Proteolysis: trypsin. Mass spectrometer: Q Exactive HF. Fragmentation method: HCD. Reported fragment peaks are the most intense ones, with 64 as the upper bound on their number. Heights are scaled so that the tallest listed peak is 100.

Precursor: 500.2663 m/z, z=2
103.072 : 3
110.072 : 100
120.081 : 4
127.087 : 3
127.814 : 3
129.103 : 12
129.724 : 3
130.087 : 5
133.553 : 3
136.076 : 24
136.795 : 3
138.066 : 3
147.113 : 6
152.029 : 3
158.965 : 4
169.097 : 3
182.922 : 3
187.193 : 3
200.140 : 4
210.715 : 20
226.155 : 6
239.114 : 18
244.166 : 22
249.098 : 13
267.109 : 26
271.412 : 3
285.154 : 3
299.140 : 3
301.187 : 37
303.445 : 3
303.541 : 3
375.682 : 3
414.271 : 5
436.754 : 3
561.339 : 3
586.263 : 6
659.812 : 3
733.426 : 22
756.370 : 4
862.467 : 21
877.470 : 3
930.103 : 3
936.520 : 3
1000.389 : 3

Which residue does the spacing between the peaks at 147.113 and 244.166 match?
Gap: 97.053 | Match: proline (P) | Residue mass: 97.053

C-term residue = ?
That is lysine (K).

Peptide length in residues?
Peptide length = 9 residues.

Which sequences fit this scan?
HETAFLGPK
Match probability: 0.99
Other candidates: none in contention

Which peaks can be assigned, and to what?
- y1, 147.113
- y2, 244.166
- y3, 301.187
- y4, 414.271
- y5, 561.339
- y7, 733.426
- y8, 862.467
- b2, 267.109
- b5, 586.263
- b7, 756.370
- y1-H2O, 129.103
- y1-NH3, 130.087
- y2-H2O, 226.155
- b2-H2O, 249.098
- a2, 239.114
- immonium H, 110.072
- immonium F, 120.081

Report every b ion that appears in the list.
b2, b5 and b7.

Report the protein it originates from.
PC4 and SFRS1-interacting protein (PSIP1, O75475), residues 48 to 56; number of other genes with the same peptide: 3.